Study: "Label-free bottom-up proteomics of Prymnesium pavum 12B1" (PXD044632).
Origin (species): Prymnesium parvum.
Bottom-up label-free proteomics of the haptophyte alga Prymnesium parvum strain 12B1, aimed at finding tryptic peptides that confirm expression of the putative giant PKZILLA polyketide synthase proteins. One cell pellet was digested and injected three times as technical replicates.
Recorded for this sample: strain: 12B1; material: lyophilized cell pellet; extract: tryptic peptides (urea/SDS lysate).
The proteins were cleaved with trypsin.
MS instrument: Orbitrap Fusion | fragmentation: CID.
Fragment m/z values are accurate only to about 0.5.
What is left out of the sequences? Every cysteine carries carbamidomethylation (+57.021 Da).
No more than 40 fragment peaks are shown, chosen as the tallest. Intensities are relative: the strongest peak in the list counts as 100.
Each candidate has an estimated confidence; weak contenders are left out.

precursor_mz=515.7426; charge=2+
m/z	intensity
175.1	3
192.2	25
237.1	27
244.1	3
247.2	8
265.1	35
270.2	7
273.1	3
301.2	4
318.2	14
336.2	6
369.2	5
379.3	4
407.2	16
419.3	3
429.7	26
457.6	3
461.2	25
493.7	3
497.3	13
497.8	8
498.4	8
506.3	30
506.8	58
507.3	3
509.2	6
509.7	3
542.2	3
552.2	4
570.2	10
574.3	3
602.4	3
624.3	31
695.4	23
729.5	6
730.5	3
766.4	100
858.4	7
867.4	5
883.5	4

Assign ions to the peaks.
y5 = 461.2; y6 = 624.3; y7 = 695.4; y8 = 766.4; y9 = 867.4; b2 = 265.1; b3 = 336.2; b4 = 407.2; b5 = 570.2; b2-H2O = 247.2; b3-H2O = 318.2; b5-H2O = 552.2; a2 = 237.1; a4 = 379.3; precursor-H2O++ = 506.8

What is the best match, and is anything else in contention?
YTAAYGEAGK
Certainty: 0.99
Close rivals: none in contention

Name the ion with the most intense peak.
The peak at m/z 766.4 is assigned to y8, which represents the last 8 residues (AAYGEAGK), charge 1+.

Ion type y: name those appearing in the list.
y5, y6, y7, y8 and y9.

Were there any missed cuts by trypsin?
The peptide contains none.